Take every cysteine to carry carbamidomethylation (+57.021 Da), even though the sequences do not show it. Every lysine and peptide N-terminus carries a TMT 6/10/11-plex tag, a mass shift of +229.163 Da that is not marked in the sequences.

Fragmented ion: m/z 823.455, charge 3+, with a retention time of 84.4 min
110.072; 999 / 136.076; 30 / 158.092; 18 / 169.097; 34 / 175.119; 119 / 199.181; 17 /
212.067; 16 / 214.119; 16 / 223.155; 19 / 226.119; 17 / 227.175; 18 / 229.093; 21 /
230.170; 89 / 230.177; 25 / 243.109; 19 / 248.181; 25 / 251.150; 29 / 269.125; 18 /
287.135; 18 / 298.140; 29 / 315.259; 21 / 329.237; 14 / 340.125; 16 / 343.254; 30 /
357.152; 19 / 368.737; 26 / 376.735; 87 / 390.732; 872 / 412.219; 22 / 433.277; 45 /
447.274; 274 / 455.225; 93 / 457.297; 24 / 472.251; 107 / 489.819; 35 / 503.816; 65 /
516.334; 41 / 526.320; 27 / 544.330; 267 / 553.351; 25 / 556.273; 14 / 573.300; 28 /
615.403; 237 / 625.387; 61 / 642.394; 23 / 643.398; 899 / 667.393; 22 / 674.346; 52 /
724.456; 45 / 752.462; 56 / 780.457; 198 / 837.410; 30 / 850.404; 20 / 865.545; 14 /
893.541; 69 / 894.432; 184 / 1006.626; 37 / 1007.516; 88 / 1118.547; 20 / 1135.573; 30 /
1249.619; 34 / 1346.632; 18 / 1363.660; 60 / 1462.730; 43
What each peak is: Imm-H at 110.072 | Imm-Y at 136.076 | y1-NH3 at 158.092 | int PA at 169.097 | y1 at 175.119 | int LI-CO at 199.181 | int VN at 214.119 | int HL-CO at 223.155 | int LI at 227.175 | int NN at 229.093 | cleaved tag at 230.170 | int NQ at 243.109 | int HL at 251.150 | y2-NH3 at 287.135 | int PAE at 298.140 | a1 at 315.259 | b1 at 343.254 | int NNQ at 357.152 | b6²⁺ at 390.732 | b7²⁺ at 447.274 | y4-NH3 at 455.225 | b3 at 457.297 | y4 at 472.251 | b8²⁺ at 503.816 | a4 at 516.334 | b4-H2O at 526.320 | b4 at 544.330 | b9²⁺ at 553.351 | y5-NH3 at 556.273 | y5 at 573.300 | a5 at 615.403 | b5-H2O at 625.387 | b5 at 643.398 | b11²⁺ at 667.393 | y6 at 674.346 | a6 at 752.462 | b6 at 780.457 | y7 at 837.410 | a7 at 865.545 | b7 at 893.541 | y8 at 894.432 | b8 at 1006.626 | y9 at 1007.516 | y10-NH3 at 1118.547 | y10 at 1135.573 | y11 at 1249.619 | y12-NH3 at 1346.632 | y12 at 1363.660 | y13 at 1462.730
Best candidate: IGGSVHLIVNNQLGYTTPAER
Probability correct: 0.99
Mods: only the fixed ones
Formula: C106[13C]4H179N30[15N]O33
Matched intensity: 93%
Cleavages seen: 17 of 20
Observed mass: 2467.343 Da
Order not shown by the fragments: P18-E20

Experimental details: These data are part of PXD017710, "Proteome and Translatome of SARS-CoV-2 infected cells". Sampled organism(s): Homo sapiens. Conditions of this sample: run type: fraction series; material: cells; fraction: 8. The protein sample was treated with trypsin for digestion. MS2 spectra: HCD, acquired on Q Exactive HF.